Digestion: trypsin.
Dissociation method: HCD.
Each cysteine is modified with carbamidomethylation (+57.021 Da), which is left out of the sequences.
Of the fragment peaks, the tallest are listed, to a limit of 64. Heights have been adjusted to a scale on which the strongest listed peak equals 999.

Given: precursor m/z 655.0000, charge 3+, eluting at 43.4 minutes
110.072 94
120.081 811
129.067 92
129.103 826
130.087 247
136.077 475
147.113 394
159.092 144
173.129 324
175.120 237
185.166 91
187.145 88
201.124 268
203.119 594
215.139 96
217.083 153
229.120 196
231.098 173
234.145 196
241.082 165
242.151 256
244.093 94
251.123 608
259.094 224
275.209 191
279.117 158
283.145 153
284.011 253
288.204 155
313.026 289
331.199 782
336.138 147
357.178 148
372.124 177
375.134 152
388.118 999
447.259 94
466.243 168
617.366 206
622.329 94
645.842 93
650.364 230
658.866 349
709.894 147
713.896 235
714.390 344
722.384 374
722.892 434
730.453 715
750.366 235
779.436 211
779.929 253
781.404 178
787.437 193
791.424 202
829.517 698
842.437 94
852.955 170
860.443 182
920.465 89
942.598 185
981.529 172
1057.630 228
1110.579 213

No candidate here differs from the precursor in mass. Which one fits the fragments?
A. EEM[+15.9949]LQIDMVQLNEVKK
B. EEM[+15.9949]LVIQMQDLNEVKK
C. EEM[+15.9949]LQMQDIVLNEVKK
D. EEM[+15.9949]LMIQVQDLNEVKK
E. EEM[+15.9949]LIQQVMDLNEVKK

C
Matches among the b and y ions: 9 for A, 8 for B, 12 for C, 8 for D and 8 for E.

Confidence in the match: highly likely, 95%
Runners-up: EEMLQM[+15.9949]QDIVLNEVKK - less likely, 5%
Fragment matches (best match):
b3-H2O	388.118
y1-H2O	129.103
y6	730.453
y7	829.517
y12++	722.892
y1	147.113
y11++	658.866
y12-NH3++	714.390
y1-NH3	130.087
y12-H2O++	713.896
y11-NH3++	650.364
y9	1057.630
b2	259.094
y13++	779.436
y5	617.366
y2	275.209
y8	942.598
a2	231.098
y14++	852.955
b2-H2O	241.082
int(MQD)	375.134
int(QDI)	357.178